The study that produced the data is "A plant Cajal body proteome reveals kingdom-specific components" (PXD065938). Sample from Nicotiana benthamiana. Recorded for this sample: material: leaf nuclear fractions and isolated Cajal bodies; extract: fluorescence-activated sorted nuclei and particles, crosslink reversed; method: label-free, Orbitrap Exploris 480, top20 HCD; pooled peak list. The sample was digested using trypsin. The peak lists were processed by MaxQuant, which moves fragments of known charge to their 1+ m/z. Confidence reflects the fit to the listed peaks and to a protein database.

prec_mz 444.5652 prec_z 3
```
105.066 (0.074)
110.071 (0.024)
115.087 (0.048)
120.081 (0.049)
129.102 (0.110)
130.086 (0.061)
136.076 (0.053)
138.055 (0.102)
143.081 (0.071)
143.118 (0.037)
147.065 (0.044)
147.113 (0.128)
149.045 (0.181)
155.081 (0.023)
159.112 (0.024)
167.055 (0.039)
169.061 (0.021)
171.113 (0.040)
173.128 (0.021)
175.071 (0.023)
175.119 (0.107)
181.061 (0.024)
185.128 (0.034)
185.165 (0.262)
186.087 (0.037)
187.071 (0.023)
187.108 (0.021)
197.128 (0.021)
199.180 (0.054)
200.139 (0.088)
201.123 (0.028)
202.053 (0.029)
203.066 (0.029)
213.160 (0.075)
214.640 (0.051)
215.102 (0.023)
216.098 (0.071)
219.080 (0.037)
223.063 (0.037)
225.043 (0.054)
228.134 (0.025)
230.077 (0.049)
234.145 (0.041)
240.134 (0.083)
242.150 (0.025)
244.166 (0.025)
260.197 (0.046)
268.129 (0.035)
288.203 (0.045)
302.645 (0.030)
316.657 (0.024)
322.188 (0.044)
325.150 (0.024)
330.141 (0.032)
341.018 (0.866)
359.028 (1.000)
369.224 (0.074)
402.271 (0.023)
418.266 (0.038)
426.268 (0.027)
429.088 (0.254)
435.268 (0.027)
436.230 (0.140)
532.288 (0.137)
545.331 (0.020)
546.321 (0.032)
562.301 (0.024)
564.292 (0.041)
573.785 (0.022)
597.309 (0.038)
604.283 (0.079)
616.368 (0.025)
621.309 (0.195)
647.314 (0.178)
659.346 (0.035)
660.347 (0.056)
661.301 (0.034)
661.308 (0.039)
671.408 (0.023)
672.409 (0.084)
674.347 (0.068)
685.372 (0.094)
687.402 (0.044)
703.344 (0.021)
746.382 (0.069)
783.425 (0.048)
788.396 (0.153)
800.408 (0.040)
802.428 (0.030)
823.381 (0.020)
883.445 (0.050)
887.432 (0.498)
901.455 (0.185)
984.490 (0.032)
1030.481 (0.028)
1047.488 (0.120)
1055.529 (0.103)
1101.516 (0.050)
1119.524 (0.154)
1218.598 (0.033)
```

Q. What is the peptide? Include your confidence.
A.
- IVAM(ox)TC(cam)THAALK, probability 99%

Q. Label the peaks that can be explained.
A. 110.071 is imm H; 129.102 is y1-18; 130.086 is y1-17; 147.113 is y1; 185.165 is a2; 213.160 is b2; 260.197 is y2; 402.271 is y4; 800.408 is y7; 883.445 is y8-18; 901.455 is y8; 984.490 is y9-64; 1030.481 is y9-18; 1055.529 is y10-64; 1101.516 is y10-18; 1119.524 is y10; 1218.598 is y11